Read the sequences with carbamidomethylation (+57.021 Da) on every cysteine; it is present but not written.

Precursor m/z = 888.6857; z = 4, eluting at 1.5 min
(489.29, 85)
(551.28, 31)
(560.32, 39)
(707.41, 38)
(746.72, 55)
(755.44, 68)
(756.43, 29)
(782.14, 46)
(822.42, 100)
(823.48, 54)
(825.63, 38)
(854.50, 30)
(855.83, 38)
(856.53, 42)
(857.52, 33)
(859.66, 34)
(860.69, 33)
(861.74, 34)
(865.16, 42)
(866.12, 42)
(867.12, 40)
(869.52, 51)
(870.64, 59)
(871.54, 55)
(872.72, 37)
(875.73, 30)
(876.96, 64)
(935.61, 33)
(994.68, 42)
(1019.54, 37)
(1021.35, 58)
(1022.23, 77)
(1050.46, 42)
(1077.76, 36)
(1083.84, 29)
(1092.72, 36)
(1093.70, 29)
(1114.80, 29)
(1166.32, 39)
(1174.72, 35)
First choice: LVVLGGPAM[Oxidation]NIGLGGGAASSM[Oxidation]ASGQSDADLDFASVQR
Certainty: very likely, 90%
Mods: oxidation on M9 and oxidation on M21; Chemical formula: C148H243N43O54S2; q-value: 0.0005; Residues the ladder does not order: L1-M9, N10-A18, S19-Q25, S26-A28, D31-F32, S34-R37
Annotation: y4 at 489.29; y5 at 560.32; y7 at 822.42; y8 at 935.61; y9 at 1050.46; y19^2 at 994.68; b9 at 854.50; b25^2 at 1114.80; y6 or b8 at 707.41; y7 iso1 at 823.48

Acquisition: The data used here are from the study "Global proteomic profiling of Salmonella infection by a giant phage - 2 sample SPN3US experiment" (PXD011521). The peptides result from digestion with trypsin. Analysis was carried out on LTQ Orbitrap Velos. Fragment tolerance: 0.5 m/z.